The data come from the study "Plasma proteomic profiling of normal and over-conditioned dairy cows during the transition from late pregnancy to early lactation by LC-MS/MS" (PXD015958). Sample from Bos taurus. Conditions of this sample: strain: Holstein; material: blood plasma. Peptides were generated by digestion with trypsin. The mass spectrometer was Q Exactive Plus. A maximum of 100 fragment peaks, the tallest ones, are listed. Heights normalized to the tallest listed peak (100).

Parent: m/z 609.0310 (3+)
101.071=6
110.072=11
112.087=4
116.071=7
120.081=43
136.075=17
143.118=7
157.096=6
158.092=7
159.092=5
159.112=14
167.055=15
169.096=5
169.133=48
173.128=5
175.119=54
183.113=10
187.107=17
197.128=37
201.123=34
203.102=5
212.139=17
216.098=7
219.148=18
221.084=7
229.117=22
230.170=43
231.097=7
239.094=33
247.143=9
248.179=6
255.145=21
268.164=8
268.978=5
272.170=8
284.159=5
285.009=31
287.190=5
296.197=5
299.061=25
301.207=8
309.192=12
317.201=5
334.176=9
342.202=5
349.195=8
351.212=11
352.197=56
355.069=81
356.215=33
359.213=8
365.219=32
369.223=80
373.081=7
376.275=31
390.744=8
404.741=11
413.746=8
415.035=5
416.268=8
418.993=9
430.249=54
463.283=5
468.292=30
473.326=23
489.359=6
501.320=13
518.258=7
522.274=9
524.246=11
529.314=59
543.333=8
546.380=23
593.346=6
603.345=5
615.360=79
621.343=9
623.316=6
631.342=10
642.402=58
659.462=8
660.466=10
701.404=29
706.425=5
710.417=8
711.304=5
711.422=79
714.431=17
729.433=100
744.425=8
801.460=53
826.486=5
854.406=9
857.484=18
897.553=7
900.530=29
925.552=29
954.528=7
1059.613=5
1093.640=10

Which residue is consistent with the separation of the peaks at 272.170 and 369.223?
Subtraction gives 97.053, which matches the residue mass of proline (P) (97.053).

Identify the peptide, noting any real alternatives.
(tmt)-AEVLSPVVSVFVPPR
Certainty: 0.99

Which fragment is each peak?
Imm-R-NH3: 112.087
Imm-F: 120.081
y(1)-NH3: 158.092
int VS-CO: 159.112
int VS-H2O: 169.096
int PV-CO: 169.133
int LS-CO: 173.128
y(1): 175.119
int LS-H2O: 183.113
int VS: 187.107
int PV: 197.128
int LS: 201.123
int VF-CO: 219.148
int EV: 229.117
cleaved tag: 230.170
int VF: 247.143
y(2)-NH3: 255.145
y(2): 272.170
int SPV: 284.159
int PVV: 296.197
b(1): 301.207
int SVF: 334.176
int EVL: 342.202
y(3)-H2O: 351.212
y(3)-NH3: 352.197
y(3): 369.223
b(2): 430.249
y(4): 468.292
a(3): 501.320
b(3): 529.314
y(5): 615.360
b(4): 642.402
b(5)-H2O: 711.422
y(6): 714.431
b(5): 729.433
y(7): 801.460
b(6): 826.486
a(7): 897.553
y(8): 900.530
b(7): 925.552
b(9)-H2O: 1093.640